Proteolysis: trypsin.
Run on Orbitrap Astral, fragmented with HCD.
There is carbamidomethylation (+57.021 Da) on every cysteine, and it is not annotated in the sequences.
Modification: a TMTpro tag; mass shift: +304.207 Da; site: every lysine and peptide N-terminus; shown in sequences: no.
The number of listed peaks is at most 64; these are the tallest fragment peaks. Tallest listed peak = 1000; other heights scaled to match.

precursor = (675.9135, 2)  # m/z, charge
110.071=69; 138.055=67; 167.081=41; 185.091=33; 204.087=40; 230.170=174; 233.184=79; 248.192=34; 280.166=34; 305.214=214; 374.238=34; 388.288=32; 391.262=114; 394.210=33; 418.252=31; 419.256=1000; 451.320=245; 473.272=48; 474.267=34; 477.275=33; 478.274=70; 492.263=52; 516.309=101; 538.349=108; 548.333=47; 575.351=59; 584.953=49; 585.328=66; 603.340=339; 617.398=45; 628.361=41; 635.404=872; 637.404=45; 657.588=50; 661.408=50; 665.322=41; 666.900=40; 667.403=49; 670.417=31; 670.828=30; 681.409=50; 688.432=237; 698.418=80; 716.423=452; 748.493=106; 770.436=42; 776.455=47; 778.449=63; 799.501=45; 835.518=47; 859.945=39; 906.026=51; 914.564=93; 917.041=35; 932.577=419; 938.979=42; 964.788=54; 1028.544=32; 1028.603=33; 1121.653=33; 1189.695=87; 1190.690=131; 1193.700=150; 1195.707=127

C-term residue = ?
Lysine, symbol K.

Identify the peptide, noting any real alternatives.
NPSLPSK
Assignment confidence: 99%

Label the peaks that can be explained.
y1 = 451.320, y2 = 538.349, y3 = 635.404, y4 = 748.493, y5 = 835.518, y6 = 932.577, b1 = 419.256, b2 = 516.309, b3 = 603.340, b4 = 716.423, y3-H2O = 617.398, y6-H2O = 914.564, b3-H2O = 585.328, b4-H2O = 698.418, a1 = 391.262, a3 = 575.351, a4 = 688.432, parent-NH3++ = 667.403, internal PS-H2O = 167.081, internal PS = 185.091, intact tag = 305.214

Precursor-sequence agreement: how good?
Compared with the calculated m/z (675.9155), the error amounts to -2.9 ppm.